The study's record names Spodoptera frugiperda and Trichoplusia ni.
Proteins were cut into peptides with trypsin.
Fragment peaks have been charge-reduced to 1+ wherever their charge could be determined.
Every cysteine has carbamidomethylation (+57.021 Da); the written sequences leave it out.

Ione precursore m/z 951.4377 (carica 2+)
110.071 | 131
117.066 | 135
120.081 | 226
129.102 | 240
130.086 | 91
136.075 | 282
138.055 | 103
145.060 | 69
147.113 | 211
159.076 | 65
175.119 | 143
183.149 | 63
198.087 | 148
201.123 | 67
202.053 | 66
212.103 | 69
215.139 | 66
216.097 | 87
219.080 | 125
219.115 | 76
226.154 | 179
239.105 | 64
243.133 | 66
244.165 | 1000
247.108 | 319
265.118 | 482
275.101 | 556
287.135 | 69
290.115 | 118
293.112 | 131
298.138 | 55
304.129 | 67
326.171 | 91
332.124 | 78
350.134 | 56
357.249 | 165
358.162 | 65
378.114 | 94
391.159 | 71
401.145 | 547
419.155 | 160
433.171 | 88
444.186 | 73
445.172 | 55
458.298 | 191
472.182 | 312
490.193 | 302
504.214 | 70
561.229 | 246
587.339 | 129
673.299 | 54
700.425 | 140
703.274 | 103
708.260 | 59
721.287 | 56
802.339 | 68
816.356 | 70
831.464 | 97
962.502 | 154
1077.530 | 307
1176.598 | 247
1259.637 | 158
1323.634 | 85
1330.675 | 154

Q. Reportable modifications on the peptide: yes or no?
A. Yes, it carries oxidation on M7.

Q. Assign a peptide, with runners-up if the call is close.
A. EYGSAAM[Oxidation]VDMMLETLPK
Confidence: firm
Lower-ranked matches: -

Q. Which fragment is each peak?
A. 147.113 (y(1)) | 244.165 (y(2)) | 357.249 (y(3)) | 458.298 (y(4)) | 587.339 (y(5)) | 700.425 (y(6)) | 831.464 (y(7)) | 962.502 (y(8)) | 1077.530 (y(9)) | 1176.598 (y(10)) | 1323.634 (y(11)) | 293.112 (b(2)) | 350.134 (b(3)) | 129.102 (y(1)-H2O) | 130.086 (y(1)-NH3) | 226.154 (y(2)-H2O) | 1259.637 (y(11)-CH4SO) | 1330.675 (y(12)-CH4SO) | 275.101 (b(2)-H2O) | 332.124 (b(3)-H2O) | 419.155 (b(4)-H2O) | 490.193 (b(5)-H2O) | 561.229 (b(6)-H2O) | 708.260 (b(7)-H2O) | 265.118 (a(2)) | 117.066 (int GS-CO) | 145.060 (int GS) | 159.076 (int SA) | 198.087 (int GSA-H2O) | 215.139 (int TL) | 216.097 (int GSA) | 219.080 (int AM[Oxidation]) | 243.133 (int LE) | 287.135 (int GSAA) | 290.115 (int AAM[Oxidation]) | 378.114 (int DMM) | 136.075 (immonium Y)